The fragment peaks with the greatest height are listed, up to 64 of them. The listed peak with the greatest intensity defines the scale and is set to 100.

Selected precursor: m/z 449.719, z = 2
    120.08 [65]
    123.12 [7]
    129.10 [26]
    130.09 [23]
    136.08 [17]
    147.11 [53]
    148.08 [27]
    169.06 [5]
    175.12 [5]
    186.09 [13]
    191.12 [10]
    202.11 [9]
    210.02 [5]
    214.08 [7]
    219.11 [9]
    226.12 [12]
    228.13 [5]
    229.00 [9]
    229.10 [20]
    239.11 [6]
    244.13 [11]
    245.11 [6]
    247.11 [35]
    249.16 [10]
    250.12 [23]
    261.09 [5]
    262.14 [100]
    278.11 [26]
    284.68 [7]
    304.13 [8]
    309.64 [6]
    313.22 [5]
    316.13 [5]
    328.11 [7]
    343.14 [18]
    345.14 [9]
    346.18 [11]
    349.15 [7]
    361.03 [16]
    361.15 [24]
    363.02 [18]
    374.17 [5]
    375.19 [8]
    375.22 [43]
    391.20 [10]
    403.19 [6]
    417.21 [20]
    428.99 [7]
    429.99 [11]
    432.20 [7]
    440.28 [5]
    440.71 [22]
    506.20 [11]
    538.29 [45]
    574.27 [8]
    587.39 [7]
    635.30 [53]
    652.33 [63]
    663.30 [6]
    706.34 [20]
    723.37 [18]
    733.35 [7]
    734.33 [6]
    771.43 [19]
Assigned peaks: 147.11 y1; 262.14 y2; 375.22 y3; 538.29 y4; 652.33 y5; 723.37 y6; 247.11 b2; 361.15 b3; 129.10 y1-H2O; 130.09 y1-NH3; 244.13 y2-H2O; 245.11 y2-NH3; 635.30 y5-NH3; 706.34 y6-NH3; 229.10 b2-H2O; 343.14 b3-H2O; 506.20 b4-H2O; 148.08 a1; 219.11 a2; 440.71 prec-H2O++; 186.09 int. AN; 250.12 int. NY-CO; 278.11 int. NY; 349.15 int. ANY; 391.20 int. NYI; 120.08 immonium F; 136.08 immonium Y
Best hit: (+27.99)-FANYIDK
Assignment confidence: high
PTMs: formylation on the N-terminus; Elemental formula: C42H59N9O13; Explained intensity: 72%; Backbone bonds with an ion: 6 of 6; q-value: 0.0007; Protein: Vimentin (VIM, P08670); Position in protein: 114-120; Organism: Homo sapiens; Order not fixed by the main ion series: none

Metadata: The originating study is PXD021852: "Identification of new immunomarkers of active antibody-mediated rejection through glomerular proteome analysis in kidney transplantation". The sample comes from Homo sapiens. Conditions of this sample: material: laser-microdissected glomeruli from FFPE kidney allograft biopsy. The protease used was trypsin. Instrument = Orbitrap Fusion Lumos.